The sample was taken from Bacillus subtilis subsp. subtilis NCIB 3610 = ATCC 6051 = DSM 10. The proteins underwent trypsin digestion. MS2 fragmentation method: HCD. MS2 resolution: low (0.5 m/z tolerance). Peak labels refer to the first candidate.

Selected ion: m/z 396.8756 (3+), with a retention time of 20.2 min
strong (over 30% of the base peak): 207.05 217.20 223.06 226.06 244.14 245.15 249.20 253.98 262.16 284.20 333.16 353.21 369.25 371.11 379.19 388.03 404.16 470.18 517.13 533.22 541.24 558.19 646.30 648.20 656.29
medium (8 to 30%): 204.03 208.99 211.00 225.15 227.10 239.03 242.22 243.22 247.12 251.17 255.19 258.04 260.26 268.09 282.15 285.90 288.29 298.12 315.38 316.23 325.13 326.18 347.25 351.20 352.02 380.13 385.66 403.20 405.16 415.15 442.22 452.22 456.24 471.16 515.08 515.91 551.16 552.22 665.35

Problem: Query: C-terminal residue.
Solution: Lysine, K.

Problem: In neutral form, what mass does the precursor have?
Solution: Computed: 1187.605 Da. Method: (m/z − 1.00728) × 3.

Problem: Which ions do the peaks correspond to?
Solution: b2 = 242.22 | y2 = 262.16 | y3 = 333.16 | b3 = 371.11 | y4 = 404.16 | y4 iso1 = 405.16 | a4 = 442.22 | b4-H2O = 452.22 | b4 = 470.18 | b4 iso1 = 471.16 | y5 = 533.22 | b5 = 541.24 | y6 = 648.20 | b6 = 656.29

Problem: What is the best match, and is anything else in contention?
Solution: KLEVADEAADK
Chance of being right: 99%

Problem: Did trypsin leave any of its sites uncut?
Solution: Total missed: 1 (after K1).

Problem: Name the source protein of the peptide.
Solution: Probable spore germination lipoprotein YhcN (yhcN, P54598), residues 80 to 90.